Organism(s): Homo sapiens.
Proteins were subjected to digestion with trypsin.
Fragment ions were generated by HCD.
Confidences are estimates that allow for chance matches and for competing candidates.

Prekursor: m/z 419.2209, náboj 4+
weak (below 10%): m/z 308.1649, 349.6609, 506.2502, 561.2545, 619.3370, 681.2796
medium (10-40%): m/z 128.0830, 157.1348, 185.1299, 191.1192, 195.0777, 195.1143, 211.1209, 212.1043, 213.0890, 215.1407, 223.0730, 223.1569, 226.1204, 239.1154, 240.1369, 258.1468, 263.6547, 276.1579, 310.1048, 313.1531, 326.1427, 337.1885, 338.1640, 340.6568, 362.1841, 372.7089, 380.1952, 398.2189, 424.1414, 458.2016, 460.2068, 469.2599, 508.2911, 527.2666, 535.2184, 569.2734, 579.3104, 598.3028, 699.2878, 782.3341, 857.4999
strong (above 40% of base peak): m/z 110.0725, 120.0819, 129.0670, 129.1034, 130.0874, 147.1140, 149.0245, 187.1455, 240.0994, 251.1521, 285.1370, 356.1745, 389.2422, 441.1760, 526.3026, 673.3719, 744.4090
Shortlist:
- QQSDKETLAFHLEK (99%)
Mods: none; Formula: C73H116N20O25; Calculated monoisotopic mass: 1672.8420 Da; Precursor mass error: +7.4 ppm; Protein match: Coiled-coil domain-containing protein 180 (CCDC180, Q9P1Z9); Position in protein: 574-587; Order not fixed by the main ion series: Q1-T7
Annotated peaks:
110.0725 → imm(H)
120.0819 → imm(F)
129.1034 → y1-H2O
130.0874 → y1-NH3
147.1140 → y1
157.1348 → int. LA-CO
185.1299 → int. LA
187.1455 → int. TL-CO
215.1407 → int. TL
223.1569 → int. HL-CO
239.1154 → b2-H2O
240.0994 → b2-NH3
251.1521 → int. HL
258.1468 → y2-H2O
263.6547 → y4 2+
276.1579 → y2
285.1370 → b5-H2O 2+
337.1885 → y5 2+
349.6609 → b6-H2O 2+
356.1745 → int. AFH
362.1841 → int. HLE-H2O
372.7089 → y6 2+
380.1952 → int. HLE
389.2422 → y3
398.2189 → int. FHL
441.1760 → b4-H2O
460.2068 → int. SDKE
469.2599 → int. LAFH
508.2911 → y4-H2O
526.3026 → y4
527.2666 → int. FHLE
569.2734 → b5-H2O
673.3719 → y5
744.4090 → y6
857.4999 → y7